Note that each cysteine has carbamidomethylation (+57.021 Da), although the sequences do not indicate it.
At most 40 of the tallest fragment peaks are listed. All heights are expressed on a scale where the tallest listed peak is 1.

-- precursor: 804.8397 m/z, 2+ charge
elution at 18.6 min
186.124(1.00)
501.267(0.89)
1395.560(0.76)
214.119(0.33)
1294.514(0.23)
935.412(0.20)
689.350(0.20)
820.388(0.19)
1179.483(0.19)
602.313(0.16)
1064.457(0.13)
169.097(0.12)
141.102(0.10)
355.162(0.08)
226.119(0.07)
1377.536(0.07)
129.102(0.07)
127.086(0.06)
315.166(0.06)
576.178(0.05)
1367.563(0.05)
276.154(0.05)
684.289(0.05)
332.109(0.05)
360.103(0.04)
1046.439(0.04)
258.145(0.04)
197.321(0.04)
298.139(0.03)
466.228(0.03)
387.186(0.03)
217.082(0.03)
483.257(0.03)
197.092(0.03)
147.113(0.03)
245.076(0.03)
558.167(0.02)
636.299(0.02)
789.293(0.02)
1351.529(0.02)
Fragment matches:
* 147.11 = y1
* 276.15 = y2
* 501.27 = y4
* 602.31 = y5
* 689.35 = y6
* 820.39 = y7
* 935.41 = y8
* 1064.46 = y9
* 1179.48 = y10
* 1294.51 = y11
* 1395.56 = y12
* 214.12 = b2
* 315.17 = b3
* 789.29 = b7
* 129.10 = y1-18
* 258.15 = y2-18
* 387.19 = y3-17
* 483.26 = y4-18
* 1046.44 = y9-18
* 1377.54 = y12-18
* 197.09 = b2-17
* 298.14 = b3-17
* 186.12 = a2
* 217.08 = internal TD
* 226.12 = internal PQ
* 245.08 = internal DE
* 332.11 = internal TDD
* 355.16 = internal PQE
* 360.10 = internal DDE
Best hit: NVTDDEDMSTPQEK (0.99)
Mods: none
Chemical formula: C63H101N17O30S
Calculated mass: 1607.6621 Da
Mass error: +1.7 ppm
Cleavages seen: 11 of 13
Species: Sordaria macrospora
Stretches of unproven order: N1-V2, P11-Q12

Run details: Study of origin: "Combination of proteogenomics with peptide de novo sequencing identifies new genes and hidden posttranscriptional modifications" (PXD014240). Sample from Sordaria macrospora. The sample: strain: R19027 (wild type); genotype: wild type; genome: PRJNA391581; material: mycelium; time: 7 days; medium: BMM liquid medium; method: trypsin digestion, pH 8. enzyme=trypsin.